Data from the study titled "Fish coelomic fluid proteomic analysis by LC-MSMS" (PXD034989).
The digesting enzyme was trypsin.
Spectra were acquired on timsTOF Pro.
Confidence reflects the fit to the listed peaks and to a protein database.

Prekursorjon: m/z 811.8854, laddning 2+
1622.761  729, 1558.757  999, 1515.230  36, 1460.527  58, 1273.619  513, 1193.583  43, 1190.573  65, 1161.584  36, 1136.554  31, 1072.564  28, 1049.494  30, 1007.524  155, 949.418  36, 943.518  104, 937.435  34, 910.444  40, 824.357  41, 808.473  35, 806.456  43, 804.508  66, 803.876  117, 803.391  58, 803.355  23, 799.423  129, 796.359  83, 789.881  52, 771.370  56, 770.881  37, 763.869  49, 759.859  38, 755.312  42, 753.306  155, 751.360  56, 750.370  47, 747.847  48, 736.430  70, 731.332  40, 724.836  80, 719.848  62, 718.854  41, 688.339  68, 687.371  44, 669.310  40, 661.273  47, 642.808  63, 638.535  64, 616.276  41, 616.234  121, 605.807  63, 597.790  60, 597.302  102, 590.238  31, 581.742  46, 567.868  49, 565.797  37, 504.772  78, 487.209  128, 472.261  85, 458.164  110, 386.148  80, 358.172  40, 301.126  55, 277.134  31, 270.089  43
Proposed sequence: WYHEHALHLNM(ox)R, probability 99%
Modified residues: oxidation on M11; Elemental formula: C73H103N23O18S; Calculated monoisotopic mass: 1621.7572 Da; Explained intensity: 40%; Measured neutral mass: 1621.756 Da; Residues whose order the peaks leave open: H8-M11
Interpreted peaks:
- 487.209: b3
- 642.808: b10-17^2+
- 669.310: y5-17
- 718.854: y11^2+
- 724.836: b11^2+
- 753.306: b5
- 796.359: a6
- 799.423: y6
- 824.357: b6
- 937.435: b7
- 943.518: y8-64
- 1007.524: y8
- 1072.564: y9-64
- 1136.554: y9
- 1273.619: y10
- 1622.761: precursor